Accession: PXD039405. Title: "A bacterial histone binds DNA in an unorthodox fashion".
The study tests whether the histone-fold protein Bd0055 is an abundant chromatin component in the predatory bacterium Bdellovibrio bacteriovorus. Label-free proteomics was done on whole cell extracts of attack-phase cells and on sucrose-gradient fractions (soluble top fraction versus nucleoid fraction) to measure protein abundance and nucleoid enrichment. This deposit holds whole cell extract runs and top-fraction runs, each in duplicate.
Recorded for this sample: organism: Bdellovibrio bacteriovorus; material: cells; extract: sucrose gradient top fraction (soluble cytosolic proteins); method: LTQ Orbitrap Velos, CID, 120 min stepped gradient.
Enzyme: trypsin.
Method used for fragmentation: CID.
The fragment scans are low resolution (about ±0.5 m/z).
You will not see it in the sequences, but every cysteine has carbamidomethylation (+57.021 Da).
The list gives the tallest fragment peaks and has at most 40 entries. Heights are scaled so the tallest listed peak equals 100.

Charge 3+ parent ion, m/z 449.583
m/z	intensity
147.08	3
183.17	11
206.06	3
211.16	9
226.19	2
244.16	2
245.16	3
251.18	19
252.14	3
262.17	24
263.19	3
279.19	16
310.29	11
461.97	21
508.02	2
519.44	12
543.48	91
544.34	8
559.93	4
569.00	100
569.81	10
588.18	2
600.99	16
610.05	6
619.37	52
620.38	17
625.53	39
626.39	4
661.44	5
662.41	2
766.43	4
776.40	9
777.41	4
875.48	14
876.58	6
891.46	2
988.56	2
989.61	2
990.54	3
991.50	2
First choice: PLVDYLRLDDK
Reliability: 99%
Modified residues: none | Calculated monoisotopic mass: 1345.7242 Da | Share of listed intensity explained: 64% | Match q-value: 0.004 | Protein match: UDP-N-acetylmuramoylalanine--D-glutamate ligase (murD, Q6MIF8) | Taxon: Bdellovibrio bacteriovorus | Neutral mass: 1345.727 Da | Stretches of unproven order: L6-D9
Fragment annotation: y1 (147.08), a2 (183.17), b2 (211.16), y2-18 (244.16), y2-17 (245.16), y2 (262.17), b3 (310.29), y7^2 (461.97), y8^2 (519.44), b9^2 (543.48), y9-18^2 (559.93), y9^2 (569.00), b5 (588.18), b10^2 (600.99), y10^2 (625.53)